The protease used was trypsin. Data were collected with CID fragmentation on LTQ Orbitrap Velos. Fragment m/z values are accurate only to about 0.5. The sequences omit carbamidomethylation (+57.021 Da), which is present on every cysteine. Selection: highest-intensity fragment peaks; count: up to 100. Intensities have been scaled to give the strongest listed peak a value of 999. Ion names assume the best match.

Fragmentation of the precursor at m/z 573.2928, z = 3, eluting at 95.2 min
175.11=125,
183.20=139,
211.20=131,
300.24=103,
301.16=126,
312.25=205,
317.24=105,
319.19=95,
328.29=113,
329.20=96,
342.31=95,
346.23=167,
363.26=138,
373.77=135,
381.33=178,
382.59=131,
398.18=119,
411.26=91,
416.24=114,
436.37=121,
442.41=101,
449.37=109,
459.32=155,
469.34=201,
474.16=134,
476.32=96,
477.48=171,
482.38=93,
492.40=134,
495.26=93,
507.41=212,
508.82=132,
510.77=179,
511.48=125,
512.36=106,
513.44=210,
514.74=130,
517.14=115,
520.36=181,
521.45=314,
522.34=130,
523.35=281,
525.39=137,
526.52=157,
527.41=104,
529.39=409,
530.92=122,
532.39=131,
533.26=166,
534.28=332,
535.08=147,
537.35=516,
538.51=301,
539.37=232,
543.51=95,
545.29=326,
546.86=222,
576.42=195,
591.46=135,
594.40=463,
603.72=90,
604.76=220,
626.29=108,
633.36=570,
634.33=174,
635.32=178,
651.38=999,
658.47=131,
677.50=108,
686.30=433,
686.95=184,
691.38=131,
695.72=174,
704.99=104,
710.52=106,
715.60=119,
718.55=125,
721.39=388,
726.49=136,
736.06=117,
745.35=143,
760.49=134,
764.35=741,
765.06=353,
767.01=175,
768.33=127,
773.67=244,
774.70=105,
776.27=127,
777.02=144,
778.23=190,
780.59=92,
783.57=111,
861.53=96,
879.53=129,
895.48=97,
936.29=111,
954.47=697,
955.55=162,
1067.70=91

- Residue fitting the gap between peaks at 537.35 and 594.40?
  The gap equals 57.05 and corresponds to glycine (G), which has a residue mass of 57.02.

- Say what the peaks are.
  175.11 y1 | 436.37 y3 | 532.39 y10++ | 534.28 b10++ | 537.35 y4 | 591.46 b12++ | 594.40 y5 | 651.38 y6 | 726.49 b7 | 764.35 y7 | 773.67 y14++ | 879.53 y8 | 954.47 b9 | 955.55 b9 M+1

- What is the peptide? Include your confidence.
  ATGVYYALDLGGTNFR - almost certain

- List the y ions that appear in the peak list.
  y1, y3, y4, y5, y6, y7, y8, y10 and y14.